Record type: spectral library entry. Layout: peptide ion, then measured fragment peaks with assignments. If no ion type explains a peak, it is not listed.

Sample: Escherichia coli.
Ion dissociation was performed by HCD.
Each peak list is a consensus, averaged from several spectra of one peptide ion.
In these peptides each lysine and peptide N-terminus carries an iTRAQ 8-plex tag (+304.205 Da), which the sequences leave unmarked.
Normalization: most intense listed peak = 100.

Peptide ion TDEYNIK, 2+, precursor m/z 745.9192
[136.0766,15] [imm Y],
[305.2111,33] [tag ion],
[406.2606,16] [b1],
[451.3181,100] [y1],
[503.2798,7] [b2-H2O],
[521.2878,65] [b2],
[564.4054,13] [y2],
[622.3373,8] [a3],
[650.3315,31] [b3],
[678.4491,9] [y3],
[736.9146,11] [parent-H2O^2],
[737.4177,11] [parent-NH3^2],
[785.4035,9] [a4],
[813.3990,17] [b4],
[841.5106,8] [y4],
[899.4452,6] [a5],
[909.4268,8] [b5-H2O],
[927.4398,46] [b5],
[970.5588,11] [y5],
[1012.5308,8] [a6],
[1040.5250,26] [b6],
[1085.5813,9] [y6]
Assignment confidence: 99%

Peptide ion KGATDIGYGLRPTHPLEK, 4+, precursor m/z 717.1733
[102.0561,6] [imm E],
[110.0722,100] [imm H],
[136.0765,27] [imm Y],
[305.2108,55] [tag ion],
[369.2600,22] [b1^2],
[395.7556,7] [y4^2],
[397.7728,8] [b2^2],
[433.2885,17] [b3^2],
[451.3177,65] [y1],
[541.3257,44] [b5^2],
[580.3622,14] [y2],
[626.3905,6] [b7^2],
[712.9195,13] [parent-NH3^4],
[713.1743,6] [parent-NH3^4 isotope],
[790.5006,16] [y4],
[909.5469,6] [y5-H2O],
[1038.5948,12] [b14^2]
Assignment confidence: 99%

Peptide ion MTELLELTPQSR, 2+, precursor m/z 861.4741
[101.0720,26] [imm Q],
[102.0560,17] [imm E],
[104.0539,14] [imm M],
[158.0932,13] [y1-NH3],
[175.1202,74] [y1],
[245.1281,9] [y2-NH3],
[262.1535,11] [y2],
[305.2116,43] [tag ion],
[313.1526,10] [internal PQS],
[408.2589,26] [a1],
[436.2536,100] [b1],
[470.2397,59] [y4-NH3],
[487.2656,63] [y4],
[519.2897,12] [b2-H2O],
[537.3006,18] [b2],
[588.3140,26] [y5],
[638.3483,10] [a3],
[666.3442,47] [b3],
[701.3990,47] [y6],
[751.4316,8] [a4],
[779.4296,41] [b4],
[830.4448,40] [y7],
[852.4755,12] [parent-H2O^2],
[892.5145,26] [b5],
[943.5284,42] [y8],
[1021.5599,33] [b6],
[1056.6154,39] [y9],
[1134.6479,16] [b7],
[1185.6552,26] [y10],
[1286.7047,87] [y11]
Assignment confidence: 99%

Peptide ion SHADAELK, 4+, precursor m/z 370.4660
[102.0558,18] [imm E],
[110.0720,100] [imm H],
[256.1493,10] [b2-H2O^2],
[265.1548,26] [b2^2],
[300.6730,9] [b3^2],
[305.2101,10] [tag ion],
[324.1319,2] [internal HAD],
[349.1801,4] [b4-H2O^2],
[358.1873,89] [b4^2],
[374.2332,11] [y4-NH3^2],
[392.2433,16] [b1],
[393.7064,23] [b5^2],
[451.3175,37] [y1],
[458.2281,4] [b6^2],
[511.2966,2] [b2-H2O],
[529.3049,4] [b2],
[564.4037,6] [y2],
[715.3646,3] [b4],
[786.3925,4] [b5]
Assignment confidence: 99%